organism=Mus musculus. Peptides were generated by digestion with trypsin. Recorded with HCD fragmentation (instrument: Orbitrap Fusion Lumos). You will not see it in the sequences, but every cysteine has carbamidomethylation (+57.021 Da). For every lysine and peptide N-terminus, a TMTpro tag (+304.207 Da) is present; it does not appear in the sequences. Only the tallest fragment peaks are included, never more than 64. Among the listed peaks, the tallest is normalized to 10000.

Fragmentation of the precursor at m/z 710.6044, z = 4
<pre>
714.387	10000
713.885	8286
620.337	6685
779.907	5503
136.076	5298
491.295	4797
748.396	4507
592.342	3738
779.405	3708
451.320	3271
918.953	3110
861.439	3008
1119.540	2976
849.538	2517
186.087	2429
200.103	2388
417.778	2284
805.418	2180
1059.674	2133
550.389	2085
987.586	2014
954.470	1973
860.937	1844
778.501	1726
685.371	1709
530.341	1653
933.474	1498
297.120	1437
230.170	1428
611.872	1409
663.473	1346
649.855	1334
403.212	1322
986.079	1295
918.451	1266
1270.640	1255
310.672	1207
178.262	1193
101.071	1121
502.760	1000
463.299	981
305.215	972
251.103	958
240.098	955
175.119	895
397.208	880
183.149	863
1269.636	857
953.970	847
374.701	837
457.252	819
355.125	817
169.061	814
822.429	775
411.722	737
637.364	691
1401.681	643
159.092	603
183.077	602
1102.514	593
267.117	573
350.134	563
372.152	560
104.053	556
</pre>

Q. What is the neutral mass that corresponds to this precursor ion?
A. Take the m/z, subtract 1.00728, multiply what remains by 4, and you get 2838.388 Da.

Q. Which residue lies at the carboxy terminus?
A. It is arginine (R).

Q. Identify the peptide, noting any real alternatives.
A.
1) WEQGQADYMGADSFDNIKR, 99%

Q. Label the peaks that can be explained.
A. {"175.119": "y1+", "417.778": "y4++", "592.342": "y7++", "649.855": "y8++", "685.371": "y9++", "457.252": "y9+++", "713.885": "y10++", "779.405": "y11++", "860.937": "y12++", "918.451": "y13++", "953.970": "y14++", "491.295": "b1+", "620.337": "b2+", "748.396": "b3+", "805.418": "b4+", "933.474": "b5+", "1119.540": "b7+", "1102.514": "b7-NH3+", "463.299": "a1+", "186.087": "internal QG", "200.103": "internal QA", "350.134": "internal ADY", "372.152": "internal GQAD", "101.071": "Q immonium", "104.053": "M immonium", "136.076": "Y immonium", "159.092": "W immonium", "305.215": "tag ion", "714.387": "y10++ M+1", "779.907": "y11++ M+1", "861.439": "y12++ M+1"}

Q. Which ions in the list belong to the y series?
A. y1, y4, y7, y8, y9, y10, y11, y12, y13 and y14.

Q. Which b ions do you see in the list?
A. b1, b2, b3, b4, b5 and b7.

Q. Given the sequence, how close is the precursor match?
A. The m/z should be 710.6046 in theory, so the error is -0.3 ppm.

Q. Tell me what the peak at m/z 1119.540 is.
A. Ion b7+ is the peak at m/z 1119.540: the first 7 residues (WEQGQAD), charge 1+.